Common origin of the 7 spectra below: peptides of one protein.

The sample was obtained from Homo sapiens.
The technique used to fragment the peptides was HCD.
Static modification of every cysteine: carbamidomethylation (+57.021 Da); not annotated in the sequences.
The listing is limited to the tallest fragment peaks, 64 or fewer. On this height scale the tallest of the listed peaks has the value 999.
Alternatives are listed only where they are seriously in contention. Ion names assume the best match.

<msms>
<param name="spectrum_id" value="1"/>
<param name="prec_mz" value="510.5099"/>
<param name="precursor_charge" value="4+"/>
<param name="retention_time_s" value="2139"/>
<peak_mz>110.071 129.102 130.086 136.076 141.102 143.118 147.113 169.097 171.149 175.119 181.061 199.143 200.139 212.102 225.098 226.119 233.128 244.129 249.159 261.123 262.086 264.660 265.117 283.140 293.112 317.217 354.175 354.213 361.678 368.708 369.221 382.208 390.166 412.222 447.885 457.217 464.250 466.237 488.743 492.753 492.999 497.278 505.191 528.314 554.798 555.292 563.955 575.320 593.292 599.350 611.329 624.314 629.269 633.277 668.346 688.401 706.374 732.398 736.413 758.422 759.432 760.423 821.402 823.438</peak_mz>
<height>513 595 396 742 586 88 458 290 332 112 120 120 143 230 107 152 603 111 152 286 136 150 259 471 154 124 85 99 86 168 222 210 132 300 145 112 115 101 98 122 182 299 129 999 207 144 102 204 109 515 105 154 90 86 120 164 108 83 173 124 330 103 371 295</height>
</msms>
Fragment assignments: imm(H) at 110.071, y1-H2O at 129.102, y1-NH3 at 130.086, imm(Y) at 136.076, internal AP-CO at 141.102, y1 at 147.113, internal AP at 169.097, internal PN at 212.102, internal SH at 225.098, a2 at 233.128, b2 at 261.123, y5²⁺ at 264.660, internal YE-CO at 265.117, internal APN at 283.140, internal YE at 293.112, y3 at 317.217, internal APNA at 354.175, y7²⁺ at 368.708, internal PNAV at 382.208, b3 at 390.166, y8²⁺ at 412.222, b7²⁺ at 466.237, y10²⁺ at 497.278, y5 at 528.314, y11²⁺ at 554.798, y6 at 599.350, y12²⁺ at 611.329, y13²⁺ at 668.346, y14²⁺ at 732.398, y7 at 736.413, y8 at 823.438
Proposed sequence: PYEWKNLDGISHAPNAVK, probable

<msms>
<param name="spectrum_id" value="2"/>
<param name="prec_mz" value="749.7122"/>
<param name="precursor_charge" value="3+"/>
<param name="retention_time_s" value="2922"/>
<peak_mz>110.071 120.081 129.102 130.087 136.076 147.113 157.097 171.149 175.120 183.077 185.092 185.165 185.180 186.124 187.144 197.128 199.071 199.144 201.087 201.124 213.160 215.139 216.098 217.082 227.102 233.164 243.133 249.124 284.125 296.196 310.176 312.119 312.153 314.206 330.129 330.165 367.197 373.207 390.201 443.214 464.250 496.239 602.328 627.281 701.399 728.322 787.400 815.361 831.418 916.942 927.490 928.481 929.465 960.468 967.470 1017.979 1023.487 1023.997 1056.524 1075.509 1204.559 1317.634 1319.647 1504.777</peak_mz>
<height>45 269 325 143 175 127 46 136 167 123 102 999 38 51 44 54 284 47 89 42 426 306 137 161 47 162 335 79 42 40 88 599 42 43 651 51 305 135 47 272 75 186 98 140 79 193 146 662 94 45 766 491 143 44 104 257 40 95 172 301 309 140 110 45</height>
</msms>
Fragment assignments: imm(F) at 120.081, y1-H2O at 129.102, y1-NH3 at 130.087, imm(Y) at 136.076, y1 at 147.113, a2 at 185.165, internal GK at 186.124, internal LT-CO at 187.144, internal LT-H2O at 197.128, internal TD-H2O at 199.071, internal IS at 201.124, b2 at 213.160, internal LT at 215.139, internal TN at 216.098, internal TD at 217.082, internal IE at 243.133, b3-H2O at 296.196, y2 at 310.176, b3 at 314.206, y3 at 367.197, internal IEF at 390.201, y4 at 496.239, y5 at 627.281, y6 at 728.322, y7 at 815.361, y16²⁺ at 916.942, b18-H2O²⁺ at 960.468, y17²⁺ at 967.470, y18²⁺ at 1017.979, y9 at 1075.509, y10 at 1204.559, y11 at 1317.634
Proposed sequence: VLTTNTDGKIEFISTMEGYK, secure

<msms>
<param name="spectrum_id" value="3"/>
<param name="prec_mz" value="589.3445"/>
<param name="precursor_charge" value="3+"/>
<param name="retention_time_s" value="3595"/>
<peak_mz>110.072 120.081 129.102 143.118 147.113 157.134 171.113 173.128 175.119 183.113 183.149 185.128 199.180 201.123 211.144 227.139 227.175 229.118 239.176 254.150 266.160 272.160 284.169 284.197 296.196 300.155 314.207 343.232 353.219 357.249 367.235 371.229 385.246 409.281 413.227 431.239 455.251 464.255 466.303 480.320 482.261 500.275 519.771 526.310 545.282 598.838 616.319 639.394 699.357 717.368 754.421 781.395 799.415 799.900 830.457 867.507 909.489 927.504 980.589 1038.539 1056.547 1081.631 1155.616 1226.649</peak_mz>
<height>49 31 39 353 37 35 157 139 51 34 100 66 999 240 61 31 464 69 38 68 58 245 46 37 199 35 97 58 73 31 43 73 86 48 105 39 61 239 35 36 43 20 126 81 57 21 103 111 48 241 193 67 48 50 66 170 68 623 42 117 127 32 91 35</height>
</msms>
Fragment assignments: imm(H) at 110.072, imm(F) at 120.081, y1-H2O at 129.102, internal AV-CO at 143.118, y1 at 147.113, internal LA-CO at 157.134, internal AV at 171.113, internal LS-CO at 173.128, internal LS-H2O at 183.113, internal PL-CO at 183.149, internal LA at 185.128, a2 at 199.180, internal LS at 201.123, internal PL at 211.144, b2 at 227.175, internal VE at 229.118, internal SLA-H2O at 254.150, y2-H2O at 266.160, internal SLA at 272.160, y2 at 284.169, internal LAV at 284.197, internal LLS-H2O at 296.196, internal AVE at 300.155, internal LLS at 314.207, internal SLAV at 371.229, internal LSLA at 385.246, b4-H2O at 409.281, y3-H2O at 413.227, y3 at 431.239, y8-H2O²⁺ at 455.251, y8²⁺ at 464.255, y9-H2O²⁺ at 519.771, y4 at 545.282, y5 at 616.319, y6-H2O at 699.357, y6 at 717.368, y7 at 830.457, y8-H2O at 909.489, y8 at 927.504, y9-H2O at 1038.539, y9 at 1056.547, y10 at 1155.616, y11 at 1226.649
Proposed sequence: LLLSLAVEPLTANFHK, secure

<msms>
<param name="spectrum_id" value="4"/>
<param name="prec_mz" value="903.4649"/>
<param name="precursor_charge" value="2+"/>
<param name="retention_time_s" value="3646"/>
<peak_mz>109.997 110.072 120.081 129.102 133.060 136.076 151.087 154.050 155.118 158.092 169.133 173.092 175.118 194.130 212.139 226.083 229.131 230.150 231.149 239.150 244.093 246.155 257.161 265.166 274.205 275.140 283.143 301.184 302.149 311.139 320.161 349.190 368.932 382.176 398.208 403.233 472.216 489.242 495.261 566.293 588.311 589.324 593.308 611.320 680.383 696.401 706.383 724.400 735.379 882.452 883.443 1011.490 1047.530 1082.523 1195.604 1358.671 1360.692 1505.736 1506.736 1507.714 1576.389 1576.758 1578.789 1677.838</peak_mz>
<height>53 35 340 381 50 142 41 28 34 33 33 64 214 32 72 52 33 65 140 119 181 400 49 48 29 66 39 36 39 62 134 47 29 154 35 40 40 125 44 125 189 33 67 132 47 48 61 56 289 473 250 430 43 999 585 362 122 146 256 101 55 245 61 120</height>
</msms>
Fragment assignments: imm(F) at 120.081, imm(Y) at 136.076, y1-NH3 at 158.092, internal TA at 173.092, y1 at 175.118, b2-H2O at 212.139, internal NE-H2O at 226.083, y2-NH3 at 229.131, b2 at 230.150, internal NE at 244.093, y2 at 246.155, internal FY-CO at 283.143, b3 at 301.184, internal TAF-H2O at 302.149, internal FY at 311.139, internal TAF at 320.161, internal AFY at 382.176, y4-NH3 at 472.216, y4 at 489.242, internal AFYL at 495.261, y5 at 588.311, b5-H2O at 593.308, b5 at 611.320, a6 at 696.401, b6-H2O at 706.383, b6 at 724.400, y6 at 735.379, y7 at 882.452, y8 at 1011.490, y9 at 1082.523, y10 at 1195.604, y11 at 1358.671, y12 at 1505.736, y12+i at 1506.736, y13 at 1576.758, y14 at 1677.838
Proposed sequence: KTAFYLAEFFVNEAR, secure

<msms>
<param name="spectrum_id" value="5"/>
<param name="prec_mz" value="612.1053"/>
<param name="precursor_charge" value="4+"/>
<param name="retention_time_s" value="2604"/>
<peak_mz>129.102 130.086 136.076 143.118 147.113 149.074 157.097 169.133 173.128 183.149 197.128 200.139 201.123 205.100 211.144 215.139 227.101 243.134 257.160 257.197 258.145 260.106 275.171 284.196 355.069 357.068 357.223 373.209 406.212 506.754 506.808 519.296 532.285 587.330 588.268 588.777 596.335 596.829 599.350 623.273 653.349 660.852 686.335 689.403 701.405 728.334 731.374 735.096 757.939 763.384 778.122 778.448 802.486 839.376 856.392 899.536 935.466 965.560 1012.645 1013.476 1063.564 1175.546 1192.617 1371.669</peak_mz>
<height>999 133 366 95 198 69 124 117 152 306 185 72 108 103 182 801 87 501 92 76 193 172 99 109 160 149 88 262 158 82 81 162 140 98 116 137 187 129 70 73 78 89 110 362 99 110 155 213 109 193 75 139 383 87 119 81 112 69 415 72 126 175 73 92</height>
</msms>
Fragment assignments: y1-H2O at 129.102, y1-NH3 at 130.086, y1 at 147.113, a2 at 215.139, b2 at 243.134, y2-H2O at 257.160, y2-NH3 at 258.145, y2 at 275.171, internal IIG at 284.196, internal LSR at 357.223, y3 at 406.212, y4 at 519.296, b5 at 599.350, b12²⁺ at 653.349, y6 at 689.403, y20³⁺ at 735.096, y7 at 802.486
Proposed sequence: LELSRPHGDTAKKPIIGILMQK, secure

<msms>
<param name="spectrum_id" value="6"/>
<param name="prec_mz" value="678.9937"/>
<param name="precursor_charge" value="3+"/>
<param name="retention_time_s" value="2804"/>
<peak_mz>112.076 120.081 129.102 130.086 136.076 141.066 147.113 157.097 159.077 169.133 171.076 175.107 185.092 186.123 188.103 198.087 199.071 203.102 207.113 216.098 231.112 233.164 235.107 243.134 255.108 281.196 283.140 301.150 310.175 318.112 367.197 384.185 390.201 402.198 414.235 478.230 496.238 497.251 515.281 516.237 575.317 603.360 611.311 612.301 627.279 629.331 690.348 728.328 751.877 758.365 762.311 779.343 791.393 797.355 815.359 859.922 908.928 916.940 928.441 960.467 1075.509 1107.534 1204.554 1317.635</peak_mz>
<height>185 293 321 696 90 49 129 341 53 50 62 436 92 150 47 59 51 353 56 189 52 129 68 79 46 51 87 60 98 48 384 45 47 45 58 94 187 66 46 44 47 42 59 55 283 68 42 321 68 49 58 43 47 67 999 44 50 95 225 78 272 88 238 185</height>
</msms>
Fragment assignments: imm(F) at 120.081, y1-H2O at 129.102, y1-NH3 at 130.086, imm(Y) at 136.076, y1 at 147.113, a2 at 175.107, b2-H2O at 185.092, internal GK at 186.123, internal TN-CO at 188.103, internal TN-H2O at 198.087, b2 at 203.102, internal TN at 216.098, internal IE at 243.134, internal DGK at 301.150, y2 at 310.175, internal MEG at 318.112, y3 at 367.197, internal IEF at 390.201, internal TDGK at 402.198, internal DGKI at 414.235, y4-H2O at 478.230, y4 at 496.238, y5 at 627.279, y6 at 728.328, y13²⁺ at 751.877, y7-H2O at 797.355, y7 at 815.359, y15²⁺ at 859.922, y16²⁺ at 916.940, y8 at 928.441, b9 at 960.467, y9 at 1075.509, b10 at 1107.534, y10 at 1204.554, y11 at 1317.635
Proposed sequence: TTNTDGKIEFISTMEGYK, secure

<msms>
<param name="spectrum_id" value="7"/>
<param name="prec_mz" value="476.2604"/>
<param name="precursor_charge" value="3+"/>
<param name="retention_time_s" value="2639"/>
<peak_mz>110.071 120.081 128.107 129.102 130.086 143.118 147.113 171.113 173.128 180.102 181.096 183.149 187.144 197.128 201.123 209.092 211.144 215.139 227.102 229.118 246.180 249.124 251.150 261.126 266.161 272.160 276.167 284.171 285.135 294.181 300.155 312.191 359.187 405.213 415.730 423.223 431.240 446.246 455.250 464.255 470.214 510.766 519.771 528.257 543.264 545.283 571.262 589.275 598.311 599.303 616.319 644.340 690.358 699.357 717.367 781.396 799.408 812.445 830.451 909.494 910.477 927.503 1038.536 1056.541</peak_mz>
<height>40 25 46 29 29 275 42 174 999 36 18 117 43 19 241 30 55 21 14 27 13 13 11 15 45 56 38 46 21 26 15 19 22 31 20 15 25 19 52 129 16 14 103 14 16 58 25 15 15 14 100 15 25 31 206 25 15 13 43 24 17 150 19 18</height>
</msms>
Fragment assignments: imm(H) at 110.071, imm(F) at 120.081, y1-H2O at 129.102, y1-NH3 at 130.086, internal AV-CO at 143.118, y1 at 147.113, internal AV at 171.113, a2 at 173.128, internal PL-CO at 183.149, internal LT-CO at 187.144, internal LT-H2O at 197.128, b2 at 201.123, internal EP-H2O at 209.092, internal PL at 211.144, internal LT at 215.139, internal EP at 227.102, internal VE at 229.118, y2-H2O at 266.161, b3 at 272.160, y2 at 284.171, internal FH at 285.135, internal PLT-H2O at 294.181, internal AVE at 300.155, internal PLT at 312.191, y6²⁺ at 359.187, y7²⁺ at 415.730, y3 at 431.240, y8-H2O²⁺ at 455.250, y8²⁺ at 464.255, internal ANFH at 470.214, y9-H2O²⁺ at 519.771, y4-NH3 at 528.257, y4 at 545.283, y5 at 616.319, internal PLTANF at 644.340, y6-H2O at 699.357, y6 at 717.367, y7-H2O at 812.445, y7 at 830.451, y8-H2O at 909.494, y8-NH3 at 910.477, y8 at 927.503, y9-H2O at 1038.536, y9 at 1056.541
Proposed sequence: SLAVEPLTANFHK, secure

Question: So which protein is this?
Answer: Gamma-glutamyl hydrolase (GGH, Q92820).

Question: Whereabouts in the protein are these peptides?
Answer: LELSRPHGDTAKKPIIGILMQK (21-42), LLLSLAVEPLTANFHK (181-196), SLAVEPLTANFHK (184-196), VLTTNTDGKIEFISTMEGYK (216-235), TTNTDGKIEFISTMEGYK (218-235), PYEWKNLDGISHAPNAVK (249-266), KTAFYLAEFFVNEAR (266-280).

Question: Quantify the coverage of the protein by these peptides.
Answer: 28% (90 of 318 residues).